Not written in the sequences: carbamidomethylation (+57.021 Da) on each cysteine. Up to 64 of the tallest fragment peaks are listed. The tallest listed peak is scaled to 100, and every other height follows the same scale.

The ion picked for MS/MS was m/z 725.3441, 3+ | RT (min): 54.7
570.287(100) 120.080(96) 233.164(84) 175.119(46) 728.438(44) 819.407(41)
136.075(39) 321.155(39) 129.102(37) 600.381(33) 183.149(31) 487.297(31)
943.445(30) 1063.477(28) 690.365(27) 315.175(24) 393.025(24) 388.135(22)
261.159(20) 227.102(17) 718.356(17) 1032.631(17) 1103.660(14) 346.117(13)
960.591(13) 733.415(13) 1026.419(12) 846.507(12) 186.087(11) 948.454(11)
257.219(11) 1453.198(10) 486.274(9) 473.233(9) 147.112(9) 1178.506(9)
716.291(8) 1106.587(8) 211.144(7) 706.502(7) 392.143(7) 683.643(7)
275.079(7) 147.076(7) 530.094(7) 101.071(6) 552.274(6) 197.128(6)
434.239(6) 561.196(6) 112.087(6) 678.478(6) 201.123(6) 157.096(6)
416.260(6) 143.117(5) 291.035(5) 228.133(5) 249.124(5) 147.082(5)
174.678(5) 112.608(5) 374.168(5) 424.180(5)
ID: NADMEPVM[Oxidation]QEDAVQIAAVAR - probable, 85%
Modified residues: oxidation on M8 | Chemical formula: C89H148N26O33S2 | Error: -1.8 ppm | Backbone bonds with an ion: 7 of 19 | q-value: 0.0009 | Neutral mass: 2173.010 Da | Residues whose order the peaks leave open: N1-A2, D3-E5, P6-V13, A17-A19
Matched peaks: 101.071 = imm(Q), 112.087 = imm(R-NH3), 175.119 = y1, 186.087 = b2, 416.260 = y4, 487.297 = y5, 561.196 = b5, 600.381 = y6, 728.438 = y7

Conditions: This one is from Schistosoma mansoni. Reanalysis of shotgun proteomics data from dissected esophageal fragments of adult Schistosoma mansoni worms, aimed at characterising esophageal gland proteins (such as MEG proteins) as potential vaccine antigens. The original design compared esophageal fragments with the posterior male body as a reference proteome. Proteolysis was carried out with trypsin. MS/MS acquired on Q Exactive HF.